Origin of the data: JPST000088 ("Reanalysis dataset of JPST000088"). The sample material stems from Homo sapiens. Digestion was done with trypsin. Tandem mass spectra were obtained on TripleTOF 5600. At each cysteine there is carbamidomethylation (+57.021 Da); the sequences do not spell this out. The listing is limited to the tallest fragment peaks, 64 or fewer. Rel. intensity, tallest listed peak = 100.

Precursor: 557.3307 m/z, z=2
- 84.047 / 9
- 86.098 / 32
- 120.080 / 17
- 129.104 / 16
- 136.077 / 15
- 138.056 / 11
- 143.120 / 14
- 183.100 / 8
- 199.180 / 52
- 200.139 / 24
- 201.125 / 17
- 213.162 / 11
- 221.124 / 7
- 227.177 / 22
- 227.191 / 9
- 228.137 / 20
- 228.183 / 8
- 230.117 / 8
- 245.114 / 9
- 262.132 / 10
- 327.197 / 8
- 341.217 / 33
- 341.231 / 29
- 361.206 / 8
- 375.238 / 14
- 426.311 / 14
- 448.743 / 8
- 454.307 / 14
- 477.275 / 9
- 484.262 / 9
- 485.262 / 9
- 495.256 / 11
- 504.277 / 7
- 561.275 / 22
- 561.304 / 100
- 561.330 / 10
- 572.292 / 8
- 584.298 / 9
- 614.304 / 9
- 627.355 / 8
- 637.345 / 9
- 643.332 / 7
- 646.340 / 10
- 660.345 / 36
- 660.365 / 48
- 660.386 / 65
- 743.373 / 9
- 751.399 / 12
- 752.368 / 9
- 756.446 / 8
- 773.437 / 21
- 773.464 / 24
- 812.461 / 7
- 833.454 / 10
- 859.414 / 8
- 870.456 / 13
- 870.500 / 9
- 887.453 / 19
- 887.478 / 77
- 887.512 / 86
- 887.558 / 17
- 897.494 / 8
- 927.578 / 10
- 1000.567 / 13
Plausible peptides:
1. LINLVGESLR | 0.99
Mods: none; Elemental formula: C49H88N14O15; Calculated mass: 1112.6554 Da; Backbone bonds with an ion: 7 of 9; From protein: Large proline-rich protein BAG6 (BAG6, P46379); Location: 322-331; Organism: Homo sapiens
Ions assigned: 86.10 -> L/I immonium, 199.18 -> a2, 227.18 -> b2, 341.22 -> b3, 375.24 -> y3, 426.31 -> a4, 454.31 -> b4, 504.28 -> y4, 561.30 -> y5, 643.33 -> y6-NH3, 660.37 -> y6, 773.46 -> y7, 870.46 -> y8-NH3, 887.48 -> y8, 1000.57 -> y9